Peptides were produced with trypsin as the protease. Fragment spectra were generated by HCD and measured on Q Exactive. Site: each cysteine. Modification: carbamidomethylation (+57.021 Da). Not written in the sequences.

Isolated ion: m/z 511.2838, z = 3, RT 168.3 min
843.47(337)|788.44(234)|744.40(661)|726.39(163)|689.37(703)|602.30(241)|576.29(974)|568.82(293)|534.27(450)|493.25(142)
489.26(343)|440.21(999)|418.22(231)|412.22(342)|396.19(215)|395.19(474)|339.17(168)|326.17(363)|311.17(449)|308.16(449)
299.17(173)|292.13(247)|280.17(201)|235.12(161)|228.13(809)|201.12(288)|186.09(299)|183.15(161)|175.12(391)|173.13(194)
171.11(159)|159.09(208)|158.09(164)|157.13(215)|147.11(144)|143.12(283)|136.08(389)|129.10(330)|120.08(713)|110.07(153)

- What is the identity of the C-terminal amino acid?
  It is arginine (R).

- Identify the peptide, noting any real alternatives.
  HPAVEPLVLSAWGR (confidence 0.99)

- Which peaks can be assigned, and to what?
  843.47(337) [b8]|788.44(234) [y7]|744.40(661) [b7]|726.39(163) [b7-H2O]|689.37(703) [y6]|602.30(241) [?]|576.29(974) [y5]|568.82(293) [?]|534.27(450) [b5]|493.25(142) [?]
489.26(343) [y4]|440.21(999) [?]|418.22(231) [y3]|412.22(342) [?]|396.19(215) [?]|395.19(474) [?]|339.17(168) [?]|326.17(363) [internal-VEP]|311.17(449) [?]|308.16(449) [internal-VEP-H2O]
299.17(173) [?]|292.13(247) [?]|280.17(201) [?]|235.12(161) [b2]|228.13(809) [?]|201.12(288) [?]|186.09(299) [?]|183.15(161) [?]|175.12(391) [y1]|173.13(194) [?]
171.11(159) [?]|159.09(208) [immonium W]|158.09(164) [y1-NH3]|157.13(215) [?]|147.11(144) [?]|143.12(283) [?]|136.08(389) [?]|129.10(330) [?]|120.08(713) [?]|110.07(153) [immonium H]

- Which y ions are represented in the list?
  y1, y3, y4, y5, y6 and y7.